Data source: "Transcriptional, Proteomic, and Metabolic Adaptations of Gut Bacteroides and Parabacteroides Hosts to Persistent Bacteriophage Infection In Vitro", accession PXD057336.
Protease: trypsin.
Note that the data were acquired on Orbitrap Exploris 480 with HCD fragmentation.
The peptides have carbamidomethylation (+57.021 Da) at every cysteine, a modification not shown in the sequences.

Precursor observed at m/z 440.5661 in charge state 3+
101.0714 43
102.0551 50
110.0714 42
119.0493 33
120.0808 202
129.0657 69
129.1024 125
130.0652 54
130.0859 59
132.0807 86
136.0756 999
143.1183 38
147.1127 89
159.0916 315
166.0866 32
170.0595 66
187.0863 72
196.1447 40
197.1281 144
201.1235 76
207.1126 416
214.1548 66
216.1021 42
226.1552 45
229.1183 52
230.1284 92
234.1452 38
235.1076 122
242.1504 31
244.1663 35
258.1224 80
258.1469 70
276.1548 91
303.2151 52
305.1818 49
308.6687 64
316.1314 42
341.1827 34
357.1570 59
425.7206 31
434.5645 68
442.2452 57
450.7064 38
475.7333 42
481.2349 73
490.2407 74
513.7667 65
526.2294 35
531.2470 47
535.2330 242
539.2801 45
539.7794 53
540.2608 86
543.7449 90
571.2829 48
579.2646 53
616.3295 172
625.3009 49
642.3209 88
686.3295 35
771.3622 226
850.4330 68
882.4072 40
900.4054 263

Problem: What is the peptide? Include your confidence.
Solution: QIVESFPKDEK (firm, 99%)

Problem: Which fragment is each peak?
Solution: 120.0808 [immonium F]; 616.3295 [y5]; 129.1024 [y1-18]; 276.1548 [y2]; 147.1127 [y1]; 540.2608 [b5-17]; 490.2407 [y8^2]; 481.2349 [y8-18^2]; 187.0863 [y3-18^2]; 258.1469 [y2-18]; 850.4330 [y7]; 434.5645 [precursor-18^3]; 214.1548 [a2]; 513.7667 [b9-18^2]; 308.6687 [y5^2]; 130.0859 [y1-17]; 539.7794 [y9^2]; 102.0551 [immonium E]; 539.2801 [b5-18]; 101.0714 [a1]; 341.1827 [internal PKD]; 425.7206 [y7^2]; 242.1504 [b2]
Probably mixed in: YAWEEAEHASK/3 at m/z 440.87, with 234.1452 [y2]; 235.1076 [b2]; 305.1818 [y3]; 571.2829 [y5]; 642.3209 [y6]; 771.3622 [y7]; 900.4054 [y8]